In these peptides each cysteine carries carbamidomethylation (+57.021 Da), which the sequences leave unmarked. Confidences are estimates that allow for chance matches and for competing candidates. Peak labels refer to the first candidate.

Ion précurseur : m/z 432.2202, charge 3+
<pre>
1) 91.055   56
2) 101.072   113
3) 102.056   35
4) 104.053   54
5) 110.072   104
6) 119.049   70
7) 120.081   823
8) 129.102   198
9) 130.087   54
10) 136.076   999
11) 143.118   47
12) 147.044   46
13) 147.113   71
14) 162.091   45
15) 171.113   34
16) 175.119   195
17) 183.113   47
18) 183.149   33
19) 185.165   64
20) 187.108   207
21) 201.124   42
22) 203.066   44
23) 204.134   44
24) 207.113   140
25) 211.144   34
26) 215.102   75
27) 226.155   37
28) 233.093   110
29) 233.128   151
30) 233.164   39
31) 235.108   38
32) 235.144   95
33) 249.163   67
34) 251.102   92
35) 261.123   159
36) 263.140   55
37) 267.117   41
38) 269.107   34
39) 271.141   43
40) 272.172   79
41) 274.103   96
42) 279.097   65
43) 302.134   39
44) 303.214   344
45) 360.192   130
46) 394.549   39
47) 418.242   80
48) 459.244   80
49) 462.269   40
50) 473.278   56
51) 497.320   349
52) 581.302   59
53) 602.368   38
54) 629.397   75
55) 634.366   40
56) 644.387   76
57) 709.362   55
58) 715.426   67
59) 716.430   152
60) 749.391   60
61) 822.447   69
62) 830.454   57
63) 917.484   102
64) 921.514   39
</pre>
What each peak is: 120.08 immonium F; 136.08 immonium Y; 175.12 y1; 187.11 internal-VS; 203.07 internal-SD; 215.10 internal-DV; 226.16 internal-PK; 249.16 y4++; 251.10 a2; 272.17 y2; 274.10 internal-SDA; 279.10 b2; 302.13 internal-DVS; 459.24 y8++; 497.32 y4; 644.39 y5; 715.43 y6; 830.45 y7; 917.48 y8
Plausible peptides:
* YDVSDAFPKPR, probability 99%
Modifications: none
Theoretical neutral mass: 1293.6354 Da
Error: +2.6 ppm
Explained intensity: 51%
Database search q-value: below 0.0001
Protein match: ATP-dependent helicase, DEAD/DEAH-box family (dedA, Q1D015)
Location: 247-257
Protein's organism: Myxococcus xanthus
Precursor neutral mass: 1293.639 Da

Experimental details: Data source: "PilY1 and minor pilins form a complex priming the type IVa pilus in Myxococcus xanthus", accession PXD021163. Species sampled: Myxococcus xanthus DK 1622. Conditions of this sample: strain: DK1622 derivative. Protein digestion was performed with trypsin. These spectra were measured on Q Exactive.